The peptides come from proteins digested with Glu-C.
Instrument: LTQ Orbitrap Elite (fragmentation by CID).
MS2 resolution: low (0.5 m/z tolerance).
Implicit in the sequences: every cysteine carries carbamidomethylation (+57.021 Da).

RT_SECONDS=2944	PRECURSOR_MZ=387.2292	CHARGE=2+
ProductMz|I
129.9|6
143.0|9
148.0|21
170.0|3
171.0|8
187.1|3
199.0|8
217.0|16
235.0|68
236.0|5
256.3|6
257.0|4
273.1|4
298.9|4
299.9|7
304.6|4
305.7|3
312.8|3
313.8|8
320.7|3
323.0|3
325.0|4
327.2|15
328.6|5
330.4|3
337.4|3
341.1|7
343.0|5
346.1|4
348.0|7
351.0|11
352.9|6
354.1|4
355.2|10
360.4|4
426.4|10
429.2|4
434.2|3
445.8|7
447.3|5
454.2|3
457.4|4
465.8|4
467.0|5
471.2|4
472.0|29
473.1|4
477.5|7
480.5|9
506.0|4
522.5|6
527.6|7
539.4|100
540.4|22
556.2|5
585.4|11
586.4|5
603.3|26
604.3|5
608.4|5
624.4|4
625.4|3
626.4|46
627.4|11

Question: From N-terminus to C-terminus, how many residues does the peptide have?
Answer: 7 residues long.

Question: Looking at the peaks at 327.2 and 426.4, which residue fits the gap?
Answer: The residue mass of valine (V) is 99.1, which matches the gap of 99.2.

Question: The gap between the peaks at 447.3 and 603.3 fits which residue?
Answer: Observed 156.0, residue mass 156.1, matched to arginine (R).

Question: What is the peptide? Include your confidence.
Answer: AVRVLSE
Match confidence: 0.99

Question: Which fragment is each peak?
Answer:
m/z 143.0: a2
m/z 148.0: y1
m/z 171.0: b2
m/z 217.0: y2-H2O
m/z 235.0: y2
m/z 327.2: b3
m/z 348.0: y3
m/z 426.4: b4
m/z 429.2: y4-H2O
m/z 447.3: y4
m/z 539.4: b5
m/z 540.4: b5 iso1
m/z 585.4: y5-H2O
m/z 603.3: y5
m/z 604.3: y5 iso1
m/z 608.4: b6-H2O
m/z 626.4: b6
m/z 627.4: b6 iso1

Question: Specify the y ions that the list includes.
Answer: y1, y2, y3, y4 and y5.

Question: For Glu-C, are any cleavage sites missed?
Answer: Zero missed sites.

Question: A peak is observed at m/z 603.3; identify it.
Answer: The ion y5 accounts for m/z 603.3: the last 5 residues (RVLSE), charge 1+.

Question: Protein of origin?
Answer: High-affinity glucose transporter ght2 (ght2, O74969), residues 219 to 225.